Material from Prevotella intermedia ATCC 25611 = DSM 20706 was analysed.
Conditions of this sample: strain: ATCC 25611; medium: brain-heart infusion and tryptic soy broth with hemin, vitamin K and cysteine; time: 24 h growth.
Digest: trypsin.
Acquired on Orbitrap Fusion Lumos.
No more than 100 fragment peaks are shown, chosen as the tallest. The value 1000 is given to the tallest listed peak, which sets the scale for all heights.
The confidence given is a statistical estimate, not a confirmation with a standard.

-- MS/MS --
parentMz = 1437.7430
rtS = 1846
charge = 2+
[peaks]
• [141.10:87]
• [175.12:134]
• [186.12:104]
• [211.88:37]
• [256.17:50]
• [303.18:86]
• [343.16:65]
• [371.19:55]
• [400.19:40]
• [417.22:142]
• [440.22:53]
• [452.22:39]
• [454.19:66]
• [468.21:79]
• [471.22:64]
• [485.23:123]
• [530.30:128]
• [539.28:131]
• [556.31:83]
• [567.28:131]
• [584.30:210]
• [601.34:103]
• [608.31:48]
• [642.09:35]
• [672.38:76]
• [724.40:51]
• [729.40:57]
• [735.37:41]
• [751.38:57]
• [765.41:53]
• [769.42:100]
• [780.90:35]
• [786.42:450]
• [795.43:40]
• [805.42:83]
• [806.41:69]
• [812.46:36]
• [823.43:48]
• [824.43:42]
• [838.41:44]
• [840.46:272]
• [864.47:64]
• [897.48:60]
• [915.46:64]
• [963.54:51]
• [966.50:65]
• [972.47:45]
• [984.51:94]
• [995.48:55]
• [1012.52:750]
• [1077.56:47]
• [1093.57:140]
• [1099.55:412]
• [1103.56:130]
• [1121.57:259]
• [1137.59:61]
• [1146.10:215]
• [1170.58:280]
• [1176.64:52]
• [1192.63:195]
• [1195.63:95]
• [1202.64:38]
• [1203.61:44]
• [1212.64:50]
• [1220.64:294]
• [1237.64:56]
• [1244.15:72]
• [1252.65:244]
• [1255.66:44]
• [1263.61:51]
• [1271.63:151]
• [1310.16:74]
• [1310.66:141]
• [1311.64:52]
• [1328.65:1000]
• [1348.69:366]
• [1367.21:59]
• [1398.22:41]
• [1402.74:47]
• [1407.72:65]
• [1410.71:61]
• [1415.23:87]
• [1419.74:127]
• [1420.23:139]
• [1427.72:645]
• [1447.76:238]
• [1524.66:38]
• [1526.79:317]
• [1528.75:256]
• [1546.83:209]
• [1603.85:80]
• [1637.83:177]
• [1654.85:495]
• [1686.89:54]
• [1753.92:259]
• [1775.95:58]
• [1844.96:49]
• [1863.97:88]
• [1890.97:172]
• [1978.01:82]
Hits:
1) AALDNVK(+57.02)AGSHVQVVGTASPEGGAALNQR, 0.90
Calculated monoisotopic mass: 2873.4744 Da; Matched intensity: 79%
Peaks accounted for:
175.12,y(1) +R
303.18,y(2) +Q
417.22,y(3) +N
530.30,y(4) +L
601.34,y(5) +A
672.38,y(6) +A
729.40,y(7) +G
786.42,y(8) +G
915.46,y(9) +E
1012.52,y(10) +P
1099.55,y(11) +S
1170.58,y(12) +A
1271.63,y(13) +T
1328.65,y(14) +G
1427.72,y(15) +V
1526.79,y(16) +V
1654.85,y(17) +Q
1753.92,y(18) +V
1890.97,y(19) +H
1978.01,y(20) +S
1146.10,y(23) 2+ +K(+57.02)AG
1195.63,y(24) 2+ +V
1252.65,y(25) 2+ +N
1310.16,y(26) 2+ +D
256.17,b(3) +AAL
371.19,b(4) +D
485.23,b(5) +N
584.30,b(6) +V
769.42,b(7) +K(+57.02)
840.46,b(8) +A
897.48,b(9) +G
984.51,b(10) +S
1121.57,b(11) +H
1220.64,b(12) +V
1348.69,b(13) +Q
1447.76,b(14) +V
1546.83,b(15) +V
1603.85,b(16) +G
1775.95,b(18) +TA
400.19,y(3)-NH3
995.48,y(10)-NH3
1637.83,y(17)-NH3
468.21,b(5)-NH3
567.28,b(6)-NH3
823.43,b(8)-NH3
966.50,b(10)-H2O
1103.56,b(11)-H2O
1202.64,b(12)-H2O
1203.61,b(12)-NH3
765.41,b(15)-NH3 2+
1686.89,b(17)-H2O
1844.96,b(19)-H2O
556.31,a(6)
812.46,a(8)
1093.57,a(11)
1192.63,a(12)
343.16,int LDN
452.22,int SHVQ
1310.66,y(26) 2+ iso1